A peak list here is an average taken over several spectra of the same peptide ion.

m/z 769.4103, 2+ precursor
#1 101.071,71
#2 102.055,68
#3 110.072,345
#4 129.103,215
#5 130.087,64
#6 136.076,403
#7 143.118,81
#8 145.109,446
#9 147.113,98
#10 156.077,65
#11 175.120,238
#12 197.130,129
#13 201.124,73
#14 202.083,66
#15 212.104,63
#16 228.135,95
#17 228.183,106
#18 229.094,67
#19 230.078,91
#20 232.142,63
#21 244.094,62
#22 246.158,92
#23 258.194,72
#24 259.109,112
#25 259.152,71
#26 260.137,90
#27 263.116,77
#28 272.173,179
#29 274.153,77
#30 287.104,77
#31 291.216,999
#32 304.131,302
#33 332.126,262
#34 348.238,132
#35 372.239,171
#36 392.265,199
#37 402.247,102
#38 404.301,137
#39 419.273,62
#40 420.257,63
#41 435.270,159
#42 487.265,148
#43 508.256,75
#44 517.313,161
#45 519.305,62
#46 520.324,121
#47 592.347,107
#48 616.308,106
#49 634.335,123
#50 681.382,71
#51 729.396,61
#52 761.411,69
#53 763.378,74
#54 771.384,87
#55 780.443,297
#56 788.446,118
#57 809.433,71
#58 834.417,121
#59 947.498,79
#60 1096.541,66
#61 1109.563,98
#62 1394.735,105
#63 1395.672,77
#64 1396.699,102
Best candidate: [iTRAQ4plex]-INDELC[Carbamidomethyl]TISGK[iTRAQ4plex] (prob. 0.99)
Modifications: an iTRAQ 4-plex tag on the N-terminus, carbamidomethylation on C6 and an iTRAQ 4-plex tag on K11
Theoretical neutral mass: 1536.8061 Da
Backbone bonds with an ion: 8 of 10
Order taken from the database: C6-I8
Marked peaks: immonium E 102.055, whole tag 145.109, b1 258.194, y1 291.216, y2 348.238, b2 372.239, y3 435.270, b3 487.265, b4 616.308, b5 729.396, y6 809.433

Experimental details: The sample was taken from Plasmodium falciparum. Fragmentation = HCD.